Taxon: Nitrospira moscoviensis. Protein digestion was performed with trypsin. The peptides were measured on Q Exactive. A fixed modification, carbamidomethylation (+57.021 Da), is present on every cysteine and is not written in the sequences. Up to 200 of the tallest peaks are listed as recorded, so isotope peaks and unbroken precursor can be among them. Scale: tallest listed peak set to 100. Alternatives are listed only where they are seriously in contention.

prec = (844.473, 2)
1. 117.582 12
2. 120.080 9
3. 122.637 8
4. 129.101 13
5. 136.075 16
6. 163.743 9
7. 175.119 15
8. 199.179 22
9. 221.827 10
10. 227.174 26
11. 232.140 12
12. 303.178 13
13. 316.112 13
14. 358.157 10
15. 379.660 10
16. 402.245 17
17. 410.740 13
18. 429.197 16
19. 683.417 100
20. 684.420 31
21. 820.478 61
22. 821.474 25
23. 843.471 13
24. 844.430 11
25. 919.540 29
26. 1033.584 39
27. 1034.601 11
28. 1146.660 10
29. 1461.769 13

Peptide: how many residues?
Number of residues: 16.

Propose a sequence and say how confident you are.
LLADELNVHPAIVAGR
Confidence: 99%

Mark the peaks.
683.417 y7; 820.478 y8; 1033.584 y10; 684.420 y7 13C; 919.540 y9; 227.174 b2; 821.474 y8 13C; 199.179 a2; 402.245 y4; 429.197 internal LADE; 175.119 y1; 303.178 y3; 410.740 y8²⁺; 316.112 internal ADE; 1461.769 y14; 232.140 y2; 1146.660 y11; 358.157 internal DEL

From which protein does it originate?
Putative transcription regulator with HTH domain (NITMOv2_4357, A0A0K2GIE3), residues 368 to 383.

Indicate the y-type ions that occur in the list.
y1, y2, y3, y4, y7, y8, y9, y10, y11 and y14.

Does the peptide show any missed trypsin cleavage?
No.